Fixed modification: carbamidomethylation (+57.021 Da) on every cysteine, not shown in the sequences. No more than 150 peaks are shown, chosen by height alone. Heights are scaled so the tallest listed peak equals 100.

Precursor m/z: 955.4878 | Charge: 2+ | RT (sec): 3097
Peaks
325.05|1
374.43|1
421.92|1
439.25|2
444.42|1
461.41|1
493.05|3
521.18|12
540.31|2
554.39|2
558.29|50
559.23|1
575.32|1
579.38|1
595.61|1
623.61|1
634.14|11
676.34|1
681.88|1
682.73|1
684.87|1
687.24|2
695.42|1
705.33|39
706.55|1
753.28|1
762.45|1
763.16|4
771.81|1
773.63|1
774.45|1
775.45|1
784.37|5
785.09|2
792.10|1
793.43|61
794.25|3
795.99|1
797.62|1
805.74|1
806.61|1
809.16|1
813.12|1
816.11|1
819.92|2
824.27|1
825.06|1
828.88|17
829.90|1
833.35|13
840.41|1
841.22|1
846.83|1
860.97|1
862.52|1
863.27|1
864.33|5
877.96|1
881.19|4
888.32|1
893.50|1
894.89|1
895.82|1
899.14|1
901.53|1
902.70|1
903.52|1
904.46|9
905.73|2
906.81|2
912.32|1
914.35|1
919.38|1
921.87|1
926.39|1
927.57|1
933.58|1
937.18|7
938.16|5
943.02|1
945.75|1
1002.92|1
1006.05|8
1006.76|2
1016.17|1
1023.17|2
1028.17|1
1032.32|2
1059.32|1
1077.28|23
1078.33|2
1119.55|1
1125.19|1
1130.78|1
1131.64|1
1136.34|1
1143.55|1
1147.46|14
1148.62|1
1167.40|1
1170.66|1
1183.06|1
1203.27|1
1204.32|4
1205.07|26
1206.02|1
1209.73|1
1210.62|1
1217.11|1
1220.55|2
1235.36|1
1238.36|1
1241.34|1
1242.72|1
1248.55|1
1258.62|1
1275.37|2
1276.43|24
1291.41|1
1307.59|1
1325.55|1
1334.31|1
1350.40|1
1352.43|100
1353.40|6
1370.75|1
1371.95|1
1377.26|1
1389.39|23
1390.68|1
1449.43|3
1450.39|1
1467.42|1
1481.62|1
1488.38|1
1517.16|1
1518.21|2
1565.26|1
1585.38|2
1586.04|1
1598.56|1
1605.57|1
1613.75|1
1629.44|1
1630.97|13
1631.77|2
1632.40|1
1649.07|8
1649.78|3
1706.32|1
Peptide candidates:
1. [Gln->pyro-Glu]-QAAAPVIEDQAQFPSLGGK, 0.99
Modifications: cyclisation to pyroglutamate on the N-terminus | Precursor error: +1.5 ppm | Share of listed intensity explained: 69% | Backbone bonds with an ion: 12 of 18 | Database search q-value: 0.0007 | Measured neutral mass: 1908.961 Da
Marked peaks:
a6: 493.05
b6: 521.18
y6: 558.29
y6 M+1: 559.23
b7: 634.14
y7: 705.33
b8: 763.16
y15-H2O(2+): 784.37
y15(2+): 793.43
y16(2+): 828.88
y8: 833.35
y17(2+): 864.33
y9: 904.46
b11: 1077.28
b11 M+1: 1078.33
y11: 1147.46
y11 M+1: 1148.62
y12: 1276.43
b13: 1352.43
b13 M+1: 1353.40
y13: 1389.39
b14: 1449.43
b14 M+1: 1450.39
b16: 1649.78

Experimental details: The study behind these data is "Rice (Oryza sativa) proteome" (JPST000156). The sample under study is from Oryza sativa. The sample: material: undifferentiated cultured cells; extract: tryptic digest; fraction: SCX flow-through. Digest: trypsin. Recorded with CID fragmentation (instrument: LTQ Orbitrap). The fragment scans are low resolution (about ±0.5 m/z).